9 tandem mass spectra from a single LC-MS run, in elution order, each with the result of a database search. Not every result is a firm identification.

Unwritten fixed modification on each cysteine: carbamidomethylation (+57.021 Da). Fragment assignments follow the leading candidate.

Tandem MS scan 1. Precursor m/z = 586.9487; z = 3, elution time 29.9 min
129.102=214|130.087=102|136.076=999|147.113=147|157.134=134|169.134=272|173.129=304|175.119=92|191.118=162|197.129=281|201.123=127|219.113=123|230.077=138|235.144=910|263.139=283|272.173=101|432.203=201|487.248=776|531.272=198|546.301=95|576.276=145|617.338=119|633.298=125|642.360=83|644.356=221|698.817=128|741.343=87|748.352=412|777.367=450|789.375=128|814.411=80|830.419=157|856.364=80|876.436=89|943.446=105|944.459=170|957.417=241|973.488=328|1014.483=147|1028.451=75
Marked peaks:
y(1) +K: 147.113
y(6): 642.360
y(8) +GD: 814.411
y(9) +E: 943.446
y(10) +A: 1014.483
y(11)++ +H: 576.276
y(12)++ +N: 633.298
y(13)++ +M: 698.817
y(14)++ +V: 748.352
b(2) +YV: 263.139
y(1)-H2O: 129.102
y(1)-NH3: 130.087
y(15)-NH3++: 789.375
a(2): 235.144
internal SL-CO: 173.129
internal SL: 201.123
immonium Y: 136.076
Top candidate: YVVMNHAEGDHASSLK selected as M+1 - 0.99
Chemical formula: C75H116N22O25S
Protein's organism: Giardia intestinalis

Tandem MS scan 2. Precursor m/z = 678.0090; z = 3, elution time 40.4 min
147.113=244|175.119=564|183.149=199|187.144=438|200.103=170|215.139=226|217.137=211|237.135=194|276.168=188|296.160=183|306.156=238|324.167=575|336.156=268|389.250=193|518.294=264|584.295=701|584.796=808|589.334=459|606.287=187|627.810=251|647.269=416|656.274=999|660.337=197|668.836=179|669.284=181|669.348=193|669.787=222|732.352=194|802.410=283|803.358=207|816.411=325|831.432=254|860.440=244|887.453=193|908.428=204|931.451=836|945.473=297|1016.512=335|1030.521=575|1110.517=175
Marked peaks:
y(1) +R: 175.119
y(2) +T: 276.168
y(3) +I: 389.250
y(4) +E: 518.294
y(5) +A: 589.334
y(7) +NQ: 831.432
y(8) +N: 945.473
y(9) +A: 1016.512
b(8): 816.411
b(9) +A: 887.453
Top candidate: KVN[+0.9840]GSLSEAQANNQAEITR selected as M+1 - 0.90
Chemical formula: C82H139N27O33
Protein's organism: Giardia intestinalis

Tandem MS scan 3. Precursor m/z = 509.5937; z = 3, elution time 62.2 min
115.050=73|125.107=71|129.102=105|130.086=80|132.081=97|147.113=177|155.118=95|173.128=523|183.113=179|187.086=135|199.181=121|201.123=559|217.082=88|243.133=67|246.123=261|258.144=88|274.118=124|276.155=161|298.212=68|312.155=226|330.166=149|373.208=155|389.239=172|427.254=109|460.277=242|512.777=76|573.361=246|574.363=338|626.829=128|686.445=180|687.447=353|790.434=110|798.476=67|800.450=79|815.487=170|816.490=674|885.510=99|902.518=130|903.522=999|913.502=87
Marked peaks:
y(1) +K: 147.113
y(2) +E: 276.155
y(3) +P: 373.208
y(8): 800.450
y(10)++ +SH: 512.777
y(12)++ +LD: 626.829
b(2) +SW: 274.118
y(1)-H2O: 129.102
y(1)-NH3: 130.086
y(2)-H2O: 258.144
a(2): 246.123
Top candidate: SWLDSHGGVLTPEK selected as M+1 - 0.90
Chemical formula: C68H104N18O22
Protein's organism: Giardia intestinalis

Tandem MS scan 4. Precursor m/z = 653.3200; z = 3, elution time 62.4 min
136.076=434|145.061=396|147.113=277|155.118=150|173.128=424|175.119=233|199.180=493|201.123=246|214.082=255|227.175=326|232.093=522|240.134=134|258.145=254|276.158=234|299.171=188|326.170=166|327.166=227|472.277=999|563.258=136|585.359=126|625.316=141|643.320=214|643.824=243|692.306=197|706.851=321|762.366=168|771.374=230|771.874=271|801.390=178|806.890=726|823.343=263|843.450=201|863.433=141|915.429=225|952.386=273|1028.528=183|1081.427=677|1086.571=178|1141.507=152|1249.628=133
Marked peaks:
y(1) +K: 147.113
y(2) +E: 276.158
y(4) +PV: 472.277
y(5) +I: 585.359
y(7) +EE: 843.450
y(9) +DK: 1086.571
y(10) +Y: 1249.628
y(10)++: 625.316
y(11)++ +Y: 706.851
y(12)++ +E: 771.374
y(13)++ +A: 806.890
y(14)++ +L: 863.433
b(2) +SG: 145.061
b(3) +S: 232.093
y(2)-H2O: 258.145
y(12)-H2O++: 762.366
b(3)-H2O: 214.082
b(4)-H2O: 327.166
internal SL-CO: 173.128
internal SL: 201.123
internal PVE: 326.170
immonium Y: 136.076
y(12)++ isotope: 771.874
Top candidate: SGSLAEYYDKEEIPVEK selected as M+1 - 0.99
Chemical formula: C87H133N19O32
Protein's organism: Giardia intestinalis

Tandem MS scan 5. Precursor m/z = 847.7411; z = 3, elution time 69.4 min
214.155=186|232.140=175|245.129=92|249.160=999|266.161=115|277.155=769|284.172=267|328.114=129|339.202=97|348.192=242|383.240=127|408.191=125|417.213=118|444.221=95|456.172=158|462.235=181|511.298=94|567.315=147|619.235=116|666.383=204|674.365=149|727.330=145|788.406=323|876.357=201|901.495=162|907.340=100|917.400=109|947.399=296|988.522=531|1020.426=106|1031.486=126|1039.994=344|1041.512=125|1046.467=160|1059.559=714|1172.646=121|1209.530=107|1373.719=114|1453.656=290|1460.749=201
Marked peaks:
y(2) +HK: 284.172
y(3) +V: 383.240
y(4) +Q: 511.298
y(5) +Y: 674.365
y(6) +N: 788.406
y(7) +L: 901.495
y(8) +S: 988.522
y(9) +A: 1059.559
y(10) +I: 1172.646
y(12) +SN: 1373.719
y(13) +S: 1460.749
y(18)++: 1039.994
b(2) +YL: 277.155
b(3) +A: 348.192
b(4) +N: 462.235
b(8): 917.400
y(2)-H2O: 266.161
y(18)-NH3++: 1031.486
b(4)-H2O: 444.221
a(2): 249.160
internal PDD: 328.114
internal PDDQ: 456.172
internal PDDQY: 619.235
Top candidate: YLANPDDQYSSNIASLNYQVHK selected as M+1 - 0.99
Chemical formula: C112H166N30O38
Protein's organism: Giardia intestinalis

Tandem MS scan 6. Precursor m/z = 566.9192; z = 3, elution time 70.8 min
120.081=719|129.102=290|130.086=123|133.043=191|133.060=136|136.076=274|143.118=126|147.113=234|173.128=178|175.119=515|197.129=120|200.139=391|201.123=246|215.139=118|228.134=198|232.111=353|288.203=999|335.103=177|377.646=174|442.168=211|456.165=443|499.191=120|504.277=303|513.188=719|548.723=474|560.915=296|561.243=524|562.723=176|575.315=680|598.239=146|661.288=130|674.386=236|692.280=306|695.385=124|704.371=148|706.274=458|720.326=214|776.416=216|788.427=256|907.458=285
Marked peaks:
y(1) +R: 175.119
y(2) +I: 288.203
y(4) +SE: 504.277
y(5) +A: 575.315
y(6) +V: 674.386
y(7) +N: 788.427
y(12)++: 720.326
a(1): 133.043
a(2): 232.111
precursor-H2O+++: 560.915
precursor-NH3+++: 561.243
Top candidate: CVNEQLENVASEIR, carrying a calcium ion in place of two protons (+37.947 Da) at an undetermined site - 0.90

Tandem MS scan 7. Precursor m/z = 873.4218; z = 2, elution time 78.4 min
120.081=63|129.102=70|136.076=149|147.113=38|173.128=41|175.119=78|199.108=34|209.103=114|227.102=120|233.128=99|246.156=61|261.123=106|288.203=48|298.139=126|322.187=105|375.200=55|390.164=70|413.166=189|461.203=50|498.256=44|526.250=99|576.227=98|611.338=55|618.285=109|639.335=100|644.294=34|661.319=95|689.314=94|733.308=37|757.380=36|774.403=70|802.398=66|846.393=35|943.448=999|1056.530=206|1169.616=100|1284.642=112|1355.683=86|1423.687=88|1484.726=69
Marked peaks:
y(1) +R: 175.119
y(2) +A: 246.156
y(3) +E: 375.200
y(5) +QD: 618.285
y(6) +D: 733.308
y(7) +L: 846.393
y(8) +P: 943.448
y(9) +L: 1056.530
y(10) +L: 1169.616
y(11) +D: 1284.642
y(12) +A: 1355.683
y(13) +E: 1484.726
b(2) +YP: 261.123
b(3) +E: 390.164
b(4) +A: 461.203
b(5) +D: 576.227
b(6) +L: 689.314
b(7) +L: 802.398
a(2): 233.128
a(6): 661.319
a(7): 774.403
internal PE-CO: 199.108
internal PE: 227.102
internal PEA: 298.139
internal PEAD: 413.166
internal PEADL: 526.250
internal PEADLL: 639.335
immonium Y: 136.076
Top candidate: YPEADLLPLDQDEAR selected as M+1 - 0.99
Chemical formula: C76H117N19O28
Protein's organism: Giardia intestinalis

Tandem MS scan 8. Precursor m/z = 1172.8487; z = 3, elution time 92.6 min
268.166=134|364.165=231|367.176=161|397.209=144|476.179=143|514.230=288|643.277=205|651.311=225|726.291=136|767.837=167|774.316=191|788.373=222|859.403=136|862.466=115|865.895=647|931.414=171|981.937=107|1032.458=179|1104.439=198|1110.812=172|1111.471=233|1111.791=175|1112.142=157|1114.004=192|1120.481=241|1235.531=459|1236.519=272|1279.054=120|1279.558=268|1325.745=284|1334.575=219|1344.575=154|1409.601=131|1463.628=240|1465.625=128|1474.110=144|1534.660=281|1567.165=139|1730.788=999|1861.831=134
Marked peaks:
y(3) +CGK: 364.165
y(6) +SSI: 651.311
y(7) +H: 788.373
y(8) +A: 859.403
y(10) +CT: 1120.481
y(11) +D: 1235.531
y(12) +V: 1334.575
y(13) +E: 1463.628
y(14) +A: 1534.660
y(14)++: 767.837
y(16) +PV: 1730.788
y(16)++: 865.895
y(17) +M: 1861.831
y(17)++: 931.414
y(18)++ +T: 981.937
y(19)++ +T: 1032.458
y(20)++ +Y: 1114.004
y(23)++ +SNE: 1279.054
y(24)++ +M: 1344.575
y(29)+++: 1110.812
b(28)-H2O++: 1567.165
internal PVA: 268.166
internal PVAE: 397.209
internal VDCT: 476.179
internal PTWE: 514.230
internal PTWEE: 643.277
internal PTWEEM: 774.316
y(23)++ isotope: 1279.558
Top candidate: LAPTWEEMSNEYTTMPVAEVDCTAHSSICGK selected as M+2 - 0.98
Chemical formula: C148H228N38O53S4
Protein's organism: Giardia intestinalis

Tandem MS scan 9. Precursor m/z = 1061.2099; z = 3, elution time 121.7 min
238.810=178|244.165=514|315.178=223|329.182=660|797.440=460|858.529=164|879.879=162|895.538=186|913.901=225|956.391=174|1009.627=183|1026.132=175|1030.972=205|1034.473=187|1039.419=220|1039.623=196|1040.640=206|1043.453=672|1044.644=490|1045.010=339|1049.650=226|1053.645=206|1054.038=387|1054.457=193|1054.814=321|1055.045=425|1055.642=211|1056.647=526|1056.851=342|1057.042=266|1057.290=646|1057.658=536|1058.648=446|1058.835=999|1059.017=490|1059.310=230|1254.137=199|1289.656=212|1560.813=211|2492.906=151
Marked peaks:
y(2) +PK: 244.165
y(7): 797.440
y(14): 1560.813
b(3) +TNL: 329.182
Top candidate: TNLFQALDSQMQEINAQLTVHPDIEVPK selected as M+2 - 0.60

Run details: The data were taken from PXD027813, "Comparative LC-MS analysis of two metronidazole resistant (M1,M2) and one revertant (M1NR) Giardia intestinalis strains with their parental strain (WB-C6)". In terms of species, the sample is from Giardia lamblia ATCC 50803. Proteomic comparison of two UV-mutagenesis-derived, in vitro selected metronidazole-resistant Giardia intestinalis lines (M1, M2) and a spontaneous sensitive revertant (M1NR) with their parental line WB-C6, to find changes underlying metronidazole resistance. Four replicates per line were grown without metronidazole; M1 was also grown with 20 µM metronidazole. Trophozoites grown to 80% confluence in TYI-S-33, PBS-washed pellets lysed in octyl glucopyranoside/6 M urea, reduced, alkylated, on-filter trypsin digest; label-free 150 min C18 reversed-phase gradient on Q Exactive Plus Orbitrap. Sample details: material: trophozoite cells; medium: TYI-S-33; strain: WB-C6; genotype: parental, metronidazole sensitive. Digestion of the proteins employed trypsin. Run on Q Exactive Plus, fragmented with HCD.